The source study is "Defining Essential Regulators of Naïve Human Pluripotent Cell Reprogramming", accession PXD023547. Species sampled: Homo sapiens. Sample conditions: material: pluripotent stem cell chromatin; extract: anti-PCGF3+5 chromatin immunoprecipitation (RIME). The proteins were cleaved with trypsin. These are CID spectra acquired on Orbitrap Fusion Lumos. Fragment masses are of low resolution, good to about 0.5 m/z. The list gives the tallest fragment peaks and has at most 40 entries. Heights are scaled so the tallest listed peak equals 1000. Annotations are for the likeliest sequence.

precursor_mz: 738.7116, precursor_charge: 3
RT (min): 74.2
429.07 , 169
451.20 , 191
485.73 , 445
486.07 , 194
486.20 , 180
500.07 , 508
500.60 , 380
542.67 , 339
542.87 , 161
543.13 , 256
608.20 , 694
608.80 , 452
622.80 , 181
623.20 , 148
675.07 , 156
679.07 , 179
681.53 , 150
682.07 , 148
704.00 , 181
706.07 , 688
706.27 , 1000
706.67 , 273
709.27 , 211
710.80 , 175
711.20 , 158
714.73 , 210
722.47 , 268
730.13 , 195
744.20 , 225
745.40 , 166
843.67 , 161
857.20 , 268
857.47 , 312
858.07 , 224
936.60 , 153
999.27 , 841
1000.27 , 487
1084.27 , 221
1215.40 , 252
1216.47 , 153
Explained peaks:
mz,ion
999.27,y8
608.20,b7++
500.07,y8++
1000.27,y8 iso1
485.73,b5++
542.67,b6++
857.47,b4
1215.40,b7
744.20,b3
1084.27,b6
622.80,y10++
679.07,y11++
675.07,y5
1216.47,b7 iso1
Candidate peptides:
#1 [+304.2071]-FYEILNMPNLNEEQR, probable, 85%
Elemental formula: C92[13C]7H153N23[15N]2O30S; Precursor mass error: +0.8 ppm; Bonds covered: 6 of 14; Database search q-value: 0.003; Protein match: Immunoglobulin G-binding protein A (spa, P38507); Taxon: Staphylococcus aureus